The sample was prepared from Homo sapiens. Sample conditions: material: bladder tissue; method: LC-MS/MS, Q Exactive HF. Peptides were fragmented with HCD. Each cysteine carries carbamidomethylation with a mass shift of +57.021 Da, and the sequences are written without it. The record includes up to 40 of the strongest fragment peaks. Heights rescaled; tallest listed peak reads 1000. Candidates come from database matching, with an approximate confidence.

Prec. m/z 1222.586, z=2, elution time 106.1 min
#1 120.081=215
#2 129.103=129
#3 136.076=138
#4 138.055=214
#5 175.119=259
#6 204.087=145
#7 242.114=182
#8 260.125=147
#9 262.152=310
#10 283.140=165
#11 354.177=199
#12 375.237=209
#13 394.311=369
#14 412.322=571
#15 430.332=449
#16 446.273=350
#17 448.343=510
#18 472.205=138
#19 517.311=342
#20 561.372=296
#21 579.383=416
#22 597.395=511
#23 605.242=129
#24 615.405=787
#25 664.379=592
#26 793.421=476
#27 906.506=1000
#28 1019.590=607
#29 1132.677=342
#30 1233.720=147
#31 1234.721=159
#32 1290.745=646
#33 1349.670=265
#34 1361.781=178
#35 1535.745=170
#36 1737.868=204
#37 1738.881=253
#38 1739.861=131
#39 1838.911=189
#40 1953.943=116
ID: [+43.0058]-TETDTCTACAGTLILEFAALSR (very likely)
Elemental formula: C101H166N28O38S2; Calculated mass: 2443.1359 Da; Protein: ER degradation-enhancing alpha-mannosidase-like protein 3 (EDEM3, Q9BZQ6); Protein positions: 220-241; Measured neutral mass: 2443.157 Da; Order not shown by the fragments: T1-C9
Peak identities:
| m/z | ion |
|---|---|
| 120.081 | immonium F |
| 175.119 | y1 |
| 262.152 | y2 |
| 375.237 | y3 |
| 446.273 | y4 |
| 517.311 | y5 |
| 664.379 | y6 |
| 793.421 | y7 |
| 906.506 | y8 |
| 1019.590 | y9 |
| 1132.677 | y10 |
| 1233.720 | y11 |
| 1234.721 | y11 M+1 |
| 1290.745 | y12 |
| 1361.781 | y13 |